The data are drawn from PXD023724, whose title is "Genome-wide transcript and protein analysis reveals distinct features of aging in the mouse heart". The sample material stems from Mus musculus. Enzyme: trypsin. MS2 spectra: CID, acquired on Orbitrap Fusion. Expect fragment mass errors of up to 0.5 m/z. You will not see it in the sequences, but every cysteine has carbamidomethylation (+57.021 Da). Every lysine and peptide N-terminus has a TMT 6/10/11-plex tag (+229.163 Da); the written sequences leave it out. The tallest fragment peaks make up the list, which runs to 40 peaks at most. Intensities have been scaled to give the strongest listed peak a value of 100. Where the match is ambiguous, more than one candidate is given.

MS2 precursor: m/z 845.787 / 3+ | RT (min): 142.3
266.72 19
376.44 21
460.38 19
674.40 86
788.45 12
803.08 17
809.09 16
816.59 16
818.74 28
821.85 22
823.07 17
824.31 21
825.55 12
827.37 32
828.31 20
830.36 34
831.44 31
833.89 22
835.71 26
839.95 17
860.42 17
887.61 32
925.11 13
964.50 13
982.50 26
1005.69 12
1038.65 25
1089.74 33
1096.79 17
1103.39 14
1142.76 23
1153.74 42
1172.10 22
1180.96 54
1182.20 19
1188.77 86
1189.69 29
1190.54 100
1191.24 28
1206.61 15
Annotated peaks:
ion	m/z
y1+	376.44
y5+	835.71
y7+	1005.69
y10++	674.40
y13++	860.42
y14++	925.11
y15++	982.50
y16++	1038.65
y17++	1103.39
b2+	460.38
b5+	816.59
b6+	887.61
b8+	1188.77
precursor-H2O+++	839.95
b8+ 13C	1189.69
Interpretation: TELNEAWDTLQGLTSDRK
ID confidence: very strong, 99%
Monoisotopic mass: 2534.3382 Da
Matched intensity: 40%
Backbone bonds with an ion: 10 of 17
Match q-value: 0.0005
Organism: Mus musculus
Measured neutral mass: 2534.339 Da
Order taken from the database: W7-D8, T9-Q11, G12-L13, T14-R17